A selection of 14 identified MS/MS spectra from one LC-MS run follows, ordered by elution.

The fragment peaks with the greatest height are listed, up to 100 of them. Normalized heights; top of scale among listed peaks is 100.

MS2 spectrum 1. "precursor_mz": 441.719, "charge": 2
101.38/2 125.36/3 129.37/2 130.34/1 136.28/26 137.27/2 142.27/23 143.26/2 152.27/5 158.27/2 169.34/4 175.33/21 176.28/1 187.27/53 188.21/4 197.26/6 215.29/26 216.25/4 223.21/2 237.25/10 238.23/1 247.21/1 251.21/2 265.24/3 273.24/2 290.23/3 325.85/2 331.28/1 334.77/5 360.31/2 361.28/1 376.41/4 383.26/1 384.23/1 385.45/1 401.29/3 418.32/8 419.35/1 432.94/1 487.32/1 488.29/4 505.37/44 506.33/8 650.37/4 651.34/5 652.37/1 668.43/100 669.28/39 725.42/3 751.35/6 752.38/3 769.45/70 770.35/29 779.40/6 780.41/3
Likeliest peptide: ITYSQDR
Confidence in the match: confident
Modified residues: none; Chemical formula: C37H59N11O14
Peaks accounted for: 668.43 y(5); 769.45 y(6); 187.27 a(2); 505.37 y(4); 669.28 y(5)+i; 770.35 y(6)+i; 136.28 immonium Y; 215.29 b(2); 175.33 y(1); 506.33 y(4)+i; 418.32 y(3); 197.26 b(2)-H2O; 751.35 y(6)-H2O; 651.34 y(5)-NH3; 334.77 y(5)²⁺; 650.37 y(5)-H2O; 488.29 y(4)-NH3; 290.23 y(2); 401.29 y(3)-NH3; 273.24 y(2)-NH3; 360.31 b(3)-H2O; 419.35 y(3)+i; 652.37 y(5)-NH3+i

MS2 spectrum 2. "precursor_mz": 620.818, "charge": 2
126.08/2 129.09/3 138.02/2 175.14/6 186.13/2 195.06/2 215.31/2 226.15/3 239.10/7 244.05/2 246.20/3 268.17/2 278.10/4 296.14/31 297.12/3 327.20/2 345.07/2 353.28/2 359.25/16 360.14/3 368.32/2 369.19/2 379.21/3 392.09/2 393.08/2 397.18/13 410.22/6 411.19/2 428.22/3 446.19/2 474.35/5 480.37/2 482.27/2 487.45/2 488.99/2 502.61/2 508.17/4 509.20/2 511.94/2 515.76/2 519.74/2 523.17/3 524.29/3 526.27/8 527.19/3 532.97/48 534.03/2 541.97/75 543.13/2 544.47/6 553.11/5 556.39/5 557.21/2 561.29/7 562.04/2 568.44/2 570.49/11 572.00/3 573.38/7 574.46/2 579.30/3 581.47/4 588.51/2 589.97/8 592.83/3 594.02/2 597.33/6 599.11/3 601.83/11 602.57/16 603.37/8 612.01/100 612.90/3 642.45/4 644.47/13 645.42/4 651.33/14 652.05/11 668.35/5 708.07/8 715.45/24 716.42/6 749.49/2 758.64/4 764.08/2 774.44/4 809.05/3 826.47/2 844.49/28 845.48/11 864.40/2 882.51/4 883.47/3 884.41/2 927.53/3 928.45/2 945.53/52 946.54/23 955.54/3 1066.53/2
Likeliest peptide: TGHTEAAVDLAR
Confidence in the match: confident
Modified residues: none; Chemical formula: C51H85N17O19
Peaks accounted for: 612.01 precursor-H2O²⁺; 541.97 y(10)²⁺; 945.53 y(9); 532.97 y(10)-H2O²⁺; 296.14 b(3); 844.49 y(8); 715.45 y(7); 946.54 y(9)+i; 359.25 y(3); 651.33 b(7)-NH3; 397.18 b(4); 644.47 y(6); 570.49 y(11)²⁺; 845.48 y(8)+i; 526.27 b(5); 573.38 y(5); 716.42 y(7)+i; 597.33 b(6); 175.14 y(1); 474.35 y(4); 556.39 y(5)-NH3; 668.35 b(7); 508.17 b(5)-H2O; 882.51 b(9); 278.10 b(3)-H2O; 645.42 y(6)+i; 527.19 b(5)+i; 579.30 b(6)-H2O; 379.21 b(4)-H2O; 927.53 y(9)-H2O; 246.20 y(2); 883.47 b(9)+i; 360.14 y(3)+i; 268.17 a(3); 369.19 a(4); 557.21 y(5)-NH3+i; 574.46 y(5)+i; 864.40 b(9)-H2O; 1066.53 b(11)

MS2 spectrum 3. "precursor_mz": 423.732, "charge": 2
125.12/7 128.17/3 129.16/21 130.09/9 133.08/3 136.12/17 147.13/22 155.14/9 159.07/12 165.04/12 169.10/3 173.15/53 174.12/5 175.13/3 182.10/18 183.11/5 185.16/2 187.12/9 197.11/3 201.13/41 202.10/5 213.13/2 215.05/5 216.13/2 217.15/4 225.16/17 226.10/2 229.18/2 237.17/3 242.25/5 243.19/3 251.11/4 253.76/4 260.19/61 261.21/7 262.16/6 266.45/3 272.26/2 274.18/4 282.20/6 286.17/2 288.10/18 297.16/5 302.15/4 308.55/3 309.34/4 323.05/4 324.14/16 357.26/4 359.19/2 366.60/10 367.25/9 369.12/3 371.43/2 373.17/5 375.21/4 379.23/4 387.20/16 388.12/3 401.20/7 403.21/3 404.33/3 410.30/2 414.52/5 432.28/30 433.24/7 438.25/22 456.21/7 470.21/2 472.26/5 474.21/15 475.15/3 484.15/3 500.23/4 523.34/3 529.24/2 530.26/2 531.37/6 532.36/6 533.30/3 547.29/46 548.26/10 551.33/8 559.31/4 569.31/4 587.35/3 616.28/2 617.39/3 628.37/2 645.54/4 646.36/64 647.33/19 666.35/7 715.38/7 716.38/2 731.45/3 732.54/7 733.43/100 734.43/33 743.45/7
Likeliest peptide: LSVDGDIK
Confidence in the match: confident
Modified residues: none; Chemical formula: C36H63N9O14
Peaks accounted for: 733.43 y(7); 646.36 y(6); 260.19 y(2); 173.15 a(2); 547.29 y(5); 201.13 b(2); 734.43 y(7)+i; 432.28 y(4); 147.13 y(1); 129.16 y(1)-H2O; 647.33 y(6)+i; 387.20 a(4); 324.14 y(6)²⁺; 548.26 y(5)+i; 367.25 y(7)²⁺; 715.38 y(7)-H2O; 433.24 y(4)+i; 282.20 b(3)-H2O; 242.25 y(2)-H2O; 472.26 b(5); 375.21 y(3); 357.26 y(3)-H2O; 569.31 b(6)-H2O; 587.35 b(6); 628.37 y(6)-H2O; 529.24 y(5)-H2O; 272.26 a(3)

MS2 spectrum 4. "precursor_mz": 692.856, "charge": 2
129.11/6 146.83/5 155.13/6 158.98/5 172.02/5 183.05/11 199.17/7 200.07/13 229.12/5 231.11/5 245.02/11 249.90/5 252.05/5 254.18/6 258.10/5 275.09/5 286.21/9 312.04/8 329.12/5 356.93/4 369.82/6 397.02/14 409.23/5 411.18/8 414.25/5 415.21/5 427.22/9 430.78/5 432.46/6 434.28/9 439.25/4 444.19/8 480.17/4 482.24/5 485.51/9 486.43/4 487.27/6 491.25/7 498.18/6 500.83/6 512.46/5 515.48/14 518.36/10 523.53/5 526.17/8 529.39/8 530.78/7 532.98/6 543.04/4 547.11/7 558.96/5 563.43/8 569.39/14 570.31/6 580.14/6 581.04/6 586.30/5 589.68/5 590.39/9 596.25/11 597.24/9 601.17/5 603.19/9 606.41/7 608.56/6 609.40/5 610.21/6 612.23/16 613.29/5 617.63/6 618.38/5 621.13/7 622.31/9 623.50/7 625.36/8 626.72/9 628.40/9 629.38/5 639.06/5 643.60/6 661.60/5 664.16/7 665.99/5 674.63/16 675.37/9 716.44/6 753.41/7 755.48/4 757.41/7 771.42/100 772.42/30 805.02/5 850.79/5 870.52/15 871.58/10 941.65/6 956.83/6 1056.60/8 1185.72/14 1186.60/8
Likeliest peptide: AQEDAVPGANATIK
Confidence in the match: confident
Modified residues: none; Chemical formula: C58H97N17O22
Peaks accounted for: 771.42 y(8); 772.42 y(8)+i; 674.63 y(7); 870.52 y(9); 1185.72 y(12); 515.48 b(5); 200.07 b(2); 596.25 b(6)-H2O; 183.05 b(2)-NH3; 871.58 y(9)+i; 427.22 b(4)-NH3; 312.04 b(3)-NH3; 1056.60 y(11); 444.19 b(4); 1186.60 y(12)+i; 753.41 y(8)-H2O; 498.18 b(5)-NH3; 487.27 a(5); 432.46 y(4); 129.11 y(1)-H2O; 941.65 y(10); 329.12 b(3); 586.30 a(6)

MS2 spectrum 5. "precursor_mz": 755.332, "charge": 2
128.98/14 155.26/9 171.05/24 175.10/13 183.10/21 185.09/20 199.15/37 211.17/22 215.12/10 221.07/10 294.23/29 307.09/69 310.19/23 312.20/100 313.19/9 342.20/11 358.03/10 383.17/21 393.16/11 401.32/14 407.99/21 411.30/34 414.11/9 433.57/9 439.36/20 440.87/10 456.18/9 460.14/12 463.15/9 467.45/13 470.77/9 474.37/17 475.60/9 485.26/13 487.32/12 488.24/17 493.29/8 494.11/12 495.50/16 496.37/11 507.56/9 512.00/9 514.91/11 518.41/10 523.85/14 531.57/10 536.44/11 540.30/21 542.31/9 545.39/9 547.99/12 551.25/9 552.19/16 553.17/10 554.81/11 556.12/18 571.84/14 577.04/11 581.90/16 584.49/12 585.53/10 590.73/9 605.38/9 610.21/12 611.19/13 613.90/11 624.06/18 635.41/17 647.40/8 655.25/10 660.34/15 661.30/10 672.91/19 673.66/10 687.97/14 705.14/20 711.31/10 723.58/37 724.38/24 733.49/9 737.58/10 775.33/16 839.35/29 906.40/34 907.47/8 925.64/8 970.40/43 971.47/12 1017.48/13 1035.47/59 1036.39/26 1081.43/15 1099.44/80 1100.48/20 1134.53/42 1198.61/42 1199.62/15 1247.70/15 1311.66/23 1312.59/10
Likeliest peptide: TPLVEMDGDEM(ox)TR
Confidence in the match: confident
Modified residues: oxidation on M11; Chemical formula: C60H100N16O25S2
Peaks accounted for: 312.20 b(3); 1099.44 y(9); 970.40 y(8); 1198.61 y(10); 199.15 b(2); 411.30 b(4); 839.35 y(7); 294.23 b(3)-H2O; 171.05 a(2); 1311.66 y(11); 540.30 b(5); 1100.48 y(9)+i; 552.19 y(4); 1199.62 y(10)+i; 1081.43 y(9)-H2O; 175.10 y(1); 971.47 y(8)+i; 1312.59 y(11)+i

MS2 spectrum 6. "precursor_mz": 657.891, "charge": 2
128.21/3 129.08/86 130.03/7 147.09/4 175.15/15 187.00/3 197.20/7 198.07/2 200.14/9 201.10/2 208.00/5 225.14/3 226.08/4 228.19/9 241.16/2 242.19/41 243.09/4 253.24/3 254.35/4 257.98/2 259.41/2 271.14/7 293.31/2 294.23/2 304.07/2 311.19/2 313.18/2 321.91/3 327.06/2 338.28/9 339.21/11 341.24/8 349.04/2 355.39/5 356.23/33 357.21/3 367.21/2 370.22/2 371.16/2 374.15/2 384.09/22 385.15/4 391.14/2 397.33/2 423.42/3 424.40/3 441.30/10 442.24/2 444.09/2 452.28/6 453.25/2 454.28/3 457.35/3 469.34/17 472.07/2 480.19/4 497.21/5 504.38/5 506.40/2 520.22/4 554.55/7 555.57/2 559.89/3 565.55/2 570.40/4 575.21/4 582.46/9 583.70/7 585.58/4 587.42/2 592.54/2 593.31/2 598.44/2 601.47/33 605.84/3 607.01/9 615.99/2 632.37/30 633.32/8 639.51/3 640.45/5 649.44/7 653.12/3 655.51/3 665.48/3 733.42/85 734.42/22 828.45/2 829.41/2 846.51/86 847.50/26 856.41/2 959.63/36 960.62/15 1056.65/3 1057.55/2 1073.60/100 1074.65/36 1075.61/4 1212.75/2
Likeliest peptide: LKNIITGATVER
Confidence in the match: confident
Modified residues: none; Chemical formula: C57H103N17O18
Peaks accounted for: 1073.60 y(10); 846.51 y(8); 733.42 y(7); 242.19 b(2); 1074.65 y(10)+i; 959.63 y(9); 356.23 b(3); 601.47 y(11)²⁺; 632.37 y(6); 847.50 y(8)+i; 734.42 y(7)+i; 469.34 b(4); 175.15 y(1); 960.62 y(9)+i; 339.21 b(3)-NH3; 441.30 a(4); 582.46 b(5); 338.28 b(3)-H2O; 633.32 y(6)+i; 452.28 b(4)-NH3; 504.38 y(4); 225.14 b(2)-NH3; 1056.65 y(10)-NH3; 665.48 b(6)-H2O; 655.51 a(6); 357.21 b(3)+i; 565.55 b(5)-NH3; 1057.55 y(10)-NH3+i; 828.45 y(8)-H2O; 453.25 b(4)-NH3+i

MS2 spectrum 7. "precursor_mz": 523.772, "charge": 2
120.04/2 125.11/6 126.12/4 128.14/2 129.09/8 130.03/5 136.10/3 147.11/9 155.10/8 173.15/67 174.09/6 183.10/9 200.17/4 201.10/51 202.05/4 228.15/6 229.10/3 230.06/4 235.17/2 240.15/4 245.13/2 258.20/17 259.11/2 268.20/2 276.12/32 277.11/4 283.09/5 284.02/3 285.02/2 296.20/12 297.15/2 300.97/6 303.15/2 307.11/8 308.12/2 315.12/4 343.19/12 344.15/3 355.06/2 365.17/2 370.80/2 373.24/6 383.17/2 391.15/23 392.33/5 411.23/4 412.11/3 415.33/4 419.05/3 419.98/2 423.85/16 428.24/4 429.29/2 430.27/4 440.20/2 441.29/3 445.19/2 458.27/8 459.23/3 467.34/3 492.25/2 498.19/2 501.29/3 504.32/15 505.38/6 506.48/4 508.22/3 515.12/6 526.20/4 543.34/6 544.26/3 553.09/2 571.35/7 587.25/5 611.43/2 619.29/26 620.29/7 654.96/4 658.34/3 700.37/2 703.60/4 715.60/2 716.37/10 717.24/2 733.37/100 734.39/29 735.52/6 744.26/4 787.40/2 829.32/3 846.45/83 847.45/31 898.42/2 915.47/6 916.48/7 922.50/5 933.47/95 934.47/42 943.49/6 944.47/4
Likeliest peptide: LSINDIDEK
Confidence in the match: confident
Modified residues: none; Chemical formula: C44H75N11O18
Peaks accounted for: 733.37 y(6); 933.47 y(8); 846.45 y(7); 173.15 a(2); 201.10 b(2); 934.47 y(8)+i; 276.12 y(2); 847.45 y(7)+i; 734.39 y(6)+i; 619.29 y(5); 391.15 y(3); 258.20 y(2)-H2O; 423.85 y(7)²⁺; 504.32 y(4); 296.20 b(3)-H2O; 716.37 y(6)-NH3; 183.10 b(2)-H2O; 147.11 y(1); 458.27 y(8)-H2O²⁺; 129.09 y(1)-H2O; 620.29 y(5)+i; 505.38 y(4)+i; 915.47 y(8)-H2O; 543.34 b(5); 392.33 y(3)+i; 526.20 b(5)-NH3; 411.23 b(4)-NH3; 428.24 b(4); 717.24 y(6)-NH3+i

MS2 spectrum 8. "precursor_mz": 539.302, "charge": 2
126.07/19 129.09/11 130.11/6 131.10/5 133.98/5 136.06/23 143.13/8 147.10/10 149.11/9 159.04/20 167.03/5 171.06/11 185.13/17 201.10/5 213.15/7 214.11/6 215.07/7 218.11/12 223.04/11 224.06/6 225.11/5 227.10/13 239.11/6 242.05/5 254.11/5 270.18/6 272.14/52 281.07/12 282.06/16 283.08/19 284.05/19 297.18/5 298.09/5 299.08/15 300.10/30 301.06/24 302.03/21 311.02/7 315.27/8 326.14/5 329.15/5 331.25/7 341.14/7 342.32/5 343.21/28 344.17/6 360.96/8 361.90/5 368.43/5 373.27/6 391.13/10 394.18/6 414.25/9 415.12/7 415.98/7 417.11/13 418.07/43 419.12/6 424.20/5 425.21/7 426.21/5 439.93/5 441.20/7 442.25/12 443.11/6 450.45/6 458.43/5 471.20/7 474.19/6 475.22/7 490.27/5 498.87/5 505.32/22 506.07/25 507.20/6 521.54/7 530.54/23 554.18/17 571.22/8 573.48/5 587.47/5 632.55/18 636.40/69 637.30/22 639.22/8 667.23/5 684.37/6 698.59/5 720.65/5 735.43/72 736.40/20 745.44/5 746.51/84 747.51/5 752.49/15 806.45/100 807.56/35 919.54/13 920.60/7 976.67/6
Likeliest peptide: TGLAVMSSIAK
Confidence in the match: confident
Modified residues: none; Chemical formula: C46H84N12O15S
Peaks accounted for: 806.45 y(8); 735.43 y(7); 636.40 y(6); 272.14 b(3); 807.56 y(8)+i; 343.21 b(4); 530.54 precursor-H2O²⁺; 637.30 y(6)+i; 505.32 y(5); 159.04 b(2); 736.40 y(7)+i; 919.54 y(9); 218.11 y(2); 442.25 b(5); 129.09 y(1)-H2O; 147.10 y(1); 414.25 a(5); 315.27 a(4); 920.60 y(9)+i; 331.25 y(3); 254.11 b(3)-H2O; 201.10 y(2)-NH3; 424.20 b(5)-H2O

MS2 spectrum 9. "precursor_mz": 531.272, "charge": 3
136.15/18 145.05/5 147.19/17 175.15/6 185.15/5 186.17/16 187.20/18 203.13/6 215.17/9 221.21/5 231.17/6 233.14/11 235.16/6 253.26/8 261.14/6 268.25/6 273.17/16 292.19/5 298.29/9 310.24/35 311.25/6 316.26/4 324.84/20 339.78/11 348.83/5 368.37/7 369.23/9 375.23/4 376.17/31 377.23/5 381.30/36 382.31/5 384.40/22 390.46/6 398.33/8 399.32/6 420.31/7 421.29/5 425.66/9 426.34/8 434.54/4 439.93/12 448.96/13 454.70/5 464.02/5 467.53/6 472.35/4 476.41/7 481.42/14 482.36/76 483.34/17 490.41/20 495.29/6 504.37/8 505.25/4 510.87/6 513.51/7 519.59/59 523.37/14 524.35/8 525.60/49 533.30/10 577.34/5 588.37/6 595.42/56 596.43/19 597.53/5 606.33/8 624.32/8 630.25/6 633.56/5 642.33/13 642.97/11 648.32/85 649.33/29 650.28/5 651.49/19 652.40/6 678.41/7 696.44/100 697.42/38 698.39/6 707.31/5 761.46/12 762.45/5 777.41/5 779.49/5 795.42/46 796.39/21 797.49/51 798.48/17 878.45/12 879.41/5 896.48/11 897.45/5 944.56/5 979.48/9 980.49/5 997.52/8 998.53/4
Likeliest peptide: SGKPYDFTTLTAYK
Confidence in the match: confident
Modified residues: none; Chemical formula: C74H110N16O23
Peaks accounted for: 696.44 y(6); 648.32 b(6); 482.36 y(4); 595.42 y(5); 797.49 y(7); 525.60 precursor-H2O³⁺; 795.42 b(7); 697.42 y(6)+i; 381.30 y(3); 310.24 y(2); 649.33 b(6)+i; 796.39 b(7)+i; 490.41 b(9)-H2O²⁺; 324.84 b(6)²⁺; 596.43 y(5)+i; 651.49 y(11)-H2O²⁺; 136.15 immonium Y; 798.48 y(7)+i; 147.19 y(1); 483.34 y(4)+i; 273.17 b(3); 448.96 b(8)²⁺; 439.93 b(8)-H2O²⁺; 878.45 b(8)-H2O; 896.48 b(8); 533.30 b(5); 979.48 b(9)-H2O; 298.29 y(5)²⁺; 606.33 b(11)²⁺; 997.52 b(9); 398.33 b(7)²⁺; 678.41 y(6)-H2O; 145.05 b(2); 944.56 y(8); 777.41 b(7)-H2O; 292.19 y(2)-H2O; 382.31 y(3)+i; 897.45 b(8)+i; 577.34 y(5)-H2O; 998.53 b(9)+i

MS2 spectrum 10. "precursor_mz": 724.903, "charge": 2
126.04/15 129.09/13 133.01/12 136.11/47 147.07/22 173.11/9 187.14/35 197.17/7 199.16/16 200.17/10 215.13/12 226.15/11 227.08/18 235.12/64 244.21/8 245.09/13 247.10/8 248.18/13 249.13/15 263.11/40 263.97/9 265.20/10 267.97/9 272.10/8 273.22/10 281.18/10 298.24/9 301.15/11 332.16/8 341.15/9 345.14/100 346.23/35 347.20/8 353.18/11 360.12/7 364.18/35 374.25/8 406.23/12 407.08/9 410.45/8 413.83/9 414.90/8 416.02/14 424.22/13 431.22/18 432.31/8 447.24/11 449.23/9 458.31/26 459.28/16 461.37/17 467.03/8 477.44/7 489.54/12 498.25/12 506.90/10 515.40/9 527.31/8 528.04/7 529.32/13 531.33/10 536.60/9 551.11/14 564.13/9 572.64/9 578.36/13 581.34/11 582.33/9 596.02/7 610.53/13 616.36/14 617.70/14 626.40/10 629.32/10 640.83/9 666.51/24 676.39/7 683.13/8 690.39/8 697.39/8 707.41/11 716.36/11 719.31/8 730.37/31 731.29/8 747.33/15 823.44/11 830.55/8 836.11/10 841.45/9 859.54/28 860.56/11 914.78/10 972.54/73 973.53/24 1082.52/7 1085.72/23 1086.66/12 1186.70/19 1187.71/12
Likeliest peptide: VYTILENSALPTK
Confidence in the match: confident
Modified residues: none; Chemical formula: C66H109N15O21
Peaks accounted for: 345.14 y(3); 972.54 y(9); 235.12 a(2); 136.11 immonium Y; 263.11 b(2); 364.18 b(3); 730.37 y(7); 859.54 y(8); 458.31 y(4); 1085.72 y(10); 147.07 y(1); 1186.70 y(11); 616.36 y(6); 245.09 b(2)-H2O; 248.18 y(2); 529.32 y(5); 129.09 y(1)-H2O; 1187.71 y(11)+i; 1086.66 y(10)+i; 860.56 y(8)+i; 841.45 y(8)-H2O; 449.23 a(4); 719.31 b(6); 731.29 y(7)+i; 477.44 b(4)

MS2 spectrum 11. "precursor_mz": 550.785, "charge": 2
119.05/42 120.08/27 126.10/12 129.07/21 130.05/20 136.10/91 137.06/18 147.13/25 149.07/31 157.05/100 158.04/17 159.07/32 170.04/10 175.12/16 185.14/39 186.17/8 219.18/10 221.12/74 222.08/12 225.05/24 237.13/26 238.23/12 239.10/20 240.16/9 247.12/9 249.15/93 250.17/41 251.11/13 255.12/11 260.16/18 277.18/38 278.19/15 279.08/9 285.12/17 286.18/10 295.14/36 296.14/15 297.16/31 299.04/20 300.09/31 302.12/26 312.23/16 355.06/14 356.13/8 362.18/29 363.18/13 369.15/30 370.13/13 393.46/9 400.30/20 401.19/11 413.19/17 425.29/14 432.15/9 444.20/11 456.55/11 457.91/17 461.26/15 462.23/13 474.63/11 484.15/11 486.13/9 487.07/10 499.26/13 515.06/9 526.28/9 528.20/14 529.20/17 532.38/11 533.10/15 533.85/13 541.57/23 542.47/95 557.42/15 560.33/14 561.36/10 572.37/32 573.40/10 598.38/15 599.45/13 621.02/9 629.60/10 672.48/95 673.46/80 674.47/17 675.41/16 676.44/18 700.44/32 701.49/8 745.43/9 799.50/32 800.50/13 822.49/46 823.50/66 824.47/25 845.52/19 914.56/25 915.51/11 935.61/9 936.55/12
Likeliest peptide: WDVQFLHR
Confidence in the match: confident
Modified residues: none; Chemical formula: C52H73N15O12
Peaks accounted for: 157.05 y(1)-H2O; 700.44 y(5); 799.50 y(6); 572.37 y(4); 302.12 b(2); 914.56 y(7); 676.44 b(5); 529.20 b(4); 175.12 y(1); 312.23 y(2); 425.29 y(3); 800.50 y(6)+i; 915.51 y(7)+i; 573.40 y(4)+i; 701.49 y(5)+i

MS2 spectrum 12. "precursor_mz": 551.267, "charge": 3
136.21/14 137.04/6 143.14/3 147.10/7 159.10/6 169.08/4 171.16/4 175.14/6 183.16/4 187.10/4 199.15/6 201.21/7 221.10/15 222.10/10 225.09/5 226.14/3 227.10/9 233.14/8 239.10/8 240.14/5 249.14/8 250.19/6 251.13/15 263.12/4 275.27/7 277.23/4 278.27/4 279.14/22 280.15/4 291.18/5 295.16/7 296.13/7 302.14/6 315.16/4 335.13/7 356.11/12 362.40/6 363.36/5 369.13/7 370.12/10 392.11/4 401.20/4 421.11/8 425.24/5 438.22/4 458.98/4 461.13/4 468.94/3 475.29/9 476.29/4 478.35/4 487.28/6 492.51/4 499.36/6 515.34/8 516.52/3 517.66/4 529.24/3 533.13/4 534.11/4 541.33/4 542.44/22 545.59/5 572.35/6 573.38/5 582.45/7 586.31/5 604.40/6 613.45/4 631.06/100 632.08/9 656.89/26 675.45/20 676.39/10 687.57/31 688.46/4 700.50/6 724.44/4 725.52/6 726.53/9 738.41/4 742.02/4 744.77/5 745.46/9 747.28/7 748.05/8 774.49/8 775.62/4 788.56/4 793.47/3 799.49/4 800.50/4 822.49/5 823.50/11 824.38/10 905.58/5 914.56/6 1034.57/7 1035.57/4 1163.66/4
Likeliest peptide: YDLPEEMVAEAEKK
Confidence in the match: confident
Modified residues: none; Chemical formula: C72H114N16O26S
Peaks accounted for: 631.06 y(11)²⁺; 687.57 y(12)²⁺; 279.14 b(2); 675.45 y(6); 251.13 a(2); 136.21 immonium Y; 676.39 y(6)+i; 475.29 y(4); 774.49 y(7); 421.11 y(11)³⁺; 147.10 y(1); 275.27 y(2); 1034.57 y(9); 747.28 b(6); 604.40 y(5); 905.58 y(8); 775.62 y(7)+i; 1035.57 y(9)+i; 1163.66 y(10); 392.11 b(3); 476.29 y(4)+i

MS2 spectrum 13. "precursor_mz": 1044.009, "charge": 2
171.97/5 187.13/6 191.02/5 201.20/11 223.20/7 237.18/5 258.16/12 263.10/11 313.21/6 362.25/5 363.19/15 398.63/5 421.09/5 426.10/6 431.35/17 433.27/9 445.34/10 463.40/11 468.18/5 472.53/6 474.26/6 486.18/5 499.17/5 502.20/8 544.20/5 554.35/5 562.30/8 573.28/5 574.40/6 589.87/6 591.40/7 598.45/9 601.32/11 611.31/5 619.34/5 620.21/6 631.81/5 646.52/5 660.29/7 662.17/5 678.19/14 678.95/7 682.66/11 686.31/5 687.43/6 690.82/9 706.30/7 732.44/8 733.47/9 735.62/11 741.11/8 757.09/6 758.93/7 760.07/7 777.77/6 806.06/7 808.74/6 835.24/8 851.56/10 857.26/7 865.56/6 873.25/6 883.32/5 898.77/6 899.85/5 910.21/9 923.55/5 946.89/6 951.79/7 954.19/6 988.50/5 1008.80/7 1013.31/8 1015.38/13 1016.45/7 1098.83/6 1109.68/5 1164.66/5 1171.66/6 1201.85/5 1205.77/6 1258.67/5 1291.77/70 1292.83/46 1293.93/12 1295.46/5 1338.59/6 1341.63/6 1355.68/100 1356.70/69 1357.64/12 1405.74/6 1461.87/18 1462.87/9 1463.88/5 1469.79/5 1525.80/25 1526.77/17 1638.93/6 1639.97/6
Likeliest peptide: FDVSIGLPSGVGGEM(ox)YVSTR
Confidence in the match: confident
Modified residues: oxidation on M15; Chemical formula: C91H143N23O31S
Peaks accounted for: 1355.68 y(13); 1356.70 y(13)+i; 1525.80 y(15); 431.35 b(4)-H2O; 1526.77 y(15)+i; 363.19 y(3); 678.19 y(13)²⁺; 1015.38 y(9); 258.16 y(2)-H2O; 601.32 b(6)-H2O; 263.10 b(2); 445.34 y(4)-NH3; 562.30 b(5); 732.44 b(7); 1016.45 y(9)+i; 591.40 a(6); 1639.97 y(16)+i; 1338.59 y(13)-NH3; 1638.93 y(16); 1171.66 y(11); 362.25 b(3); 421.09 a(4); 883.32 y(7)-H2O; 1258.67 y(12); 544.20 b(5)-H2O; 619.34 b(6)

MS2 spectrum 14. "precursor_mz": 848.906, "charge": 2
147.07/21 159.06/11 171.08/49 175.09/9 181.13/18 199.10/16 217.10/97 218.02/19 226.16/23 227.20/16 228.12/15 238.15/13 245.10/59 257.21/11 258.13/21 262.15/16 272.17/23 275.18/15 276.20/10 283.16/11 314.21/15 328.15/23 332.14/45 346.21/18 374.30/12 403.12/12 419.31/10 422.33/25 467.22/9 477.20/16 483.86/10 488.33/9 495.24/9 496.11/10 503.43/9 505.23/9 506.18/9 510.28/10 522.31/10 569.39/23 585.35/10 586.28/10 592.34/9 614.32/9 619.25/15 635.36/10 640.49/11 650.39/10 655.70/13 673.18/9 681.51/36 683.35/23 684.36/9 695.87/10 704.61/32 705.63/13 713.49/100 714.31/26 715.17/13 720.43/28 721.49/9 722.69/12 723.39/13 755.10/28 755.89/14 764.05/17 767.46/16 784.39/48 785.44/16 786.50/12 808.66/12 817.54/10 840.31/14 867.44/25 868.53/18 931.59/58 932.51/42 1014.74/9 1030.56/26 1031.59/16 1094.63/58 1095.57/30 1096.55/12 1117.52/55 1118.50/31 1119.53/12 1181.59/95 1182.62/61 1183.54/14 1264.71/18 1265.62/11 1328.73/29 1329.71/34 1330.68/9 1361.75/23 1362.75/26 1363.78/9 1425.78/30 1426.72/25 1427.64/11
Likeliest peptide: IGTPFSYFTNM(ox)FQK
Confidence in the match: confident
Modified residues: oxidation on M11; Chemical formula: C80H113N17O22S
Peaks accounted for: 713.49 y(11)²⁺; 1181.59 y(9); 1182.62 y(9)+i; 1094.63 y(8); 931.59 y(7); 171.08 b(2); 784.39 y(6); 932.51 y(7)+i; 704.61 y(11)-H2O²⁺; 1095.57 y(8)+i; 1425.78 y(11); 1328.73 y(10); 422.33 y(3); 1426.72 y(11)+i; 272.17 b(3); 683.35 y(5); 569.39 y(4); 147.07 y(1); 764.05 y(12)²⁺; 785.44 y(6)+i; 767.46 y(6)-NH3; 275.18 y(2); 585.35 b(6)-H2O; 684.36 y(5)+i; 488.33 a(5)

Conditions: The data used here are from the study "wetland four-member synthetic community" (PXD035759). The sample: organism: Ruminiclostridium cellulolyticum + Desulfovibrio vulgaris + Methanospirillum hungatei + Methanosaeta concilii; strain: H10 + Hildenborough + JF-1 + GP6; material: cells (quad-culture cell pellet); medium: modified VM medium with 10 g/L cellulose. Enzyme: trypsin. Instrument and fragmentation method: LTQ Orbitrap Elite, HCD. Fragment m/z values are accurate only to about 0.5.